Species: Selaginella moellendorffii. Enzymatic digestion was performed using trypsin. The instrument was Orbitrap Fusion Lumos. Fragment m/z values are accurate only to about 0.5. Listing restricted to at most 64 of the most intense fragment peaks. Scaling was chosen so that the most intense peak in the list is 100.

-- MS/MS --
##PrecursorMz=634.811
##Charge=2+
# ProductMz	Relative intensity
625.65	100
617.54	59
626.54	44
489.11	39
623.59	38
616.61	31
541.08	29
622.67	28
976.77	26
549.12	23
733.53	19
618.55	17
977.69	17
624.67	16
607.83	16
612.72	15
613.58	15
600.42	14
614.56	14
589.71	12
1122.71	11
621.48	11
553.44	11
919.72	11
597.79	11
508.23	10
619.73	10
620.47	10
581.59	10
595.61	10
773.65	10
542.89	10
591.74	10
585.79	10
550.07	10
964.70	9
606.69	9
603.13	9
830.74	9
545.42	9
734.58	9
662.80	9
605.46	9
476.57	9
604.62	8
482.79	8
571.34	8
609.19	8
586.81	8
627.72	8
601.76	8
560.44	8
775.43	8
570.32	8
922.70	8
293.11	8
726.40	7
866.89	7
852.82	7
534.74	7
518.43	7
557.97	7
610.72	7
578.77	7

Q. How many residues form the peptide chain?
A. Number of residues: 10.

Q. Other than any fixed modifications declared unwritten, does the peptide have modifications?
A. The answer is no.

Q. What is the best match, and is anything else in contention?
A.
#1 YEGWKEESLK - 99%

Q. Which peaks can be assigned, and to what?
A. y4 at 476.57, y5 at 605.46, y6 at 733.53, y7 at 919.72, y8 at 976.77, y8^2 at 489.11, b2 at 293.11, b7 at 922.70, b9 at 1122.71, b4-H2O at 518.43, b6-H2O at 775.43, parent-H2O^2 at 625.65, y6 13C at 734.58, y8 13C at 977.69

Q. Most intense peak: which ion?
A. The ion parent-H2O^2 gives the peak at m/z 625.65; it corresponds to the whole peptide after loss of water.

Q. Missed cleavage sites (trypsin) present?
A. Yes; the enzyme missed 1, after K5.

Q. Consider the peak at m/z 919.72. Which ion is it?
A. m/z 919.72 = y7; the last 7 residues (WKEESLK), charge 1+.

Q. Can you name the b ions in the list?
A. b2, b7 and b9.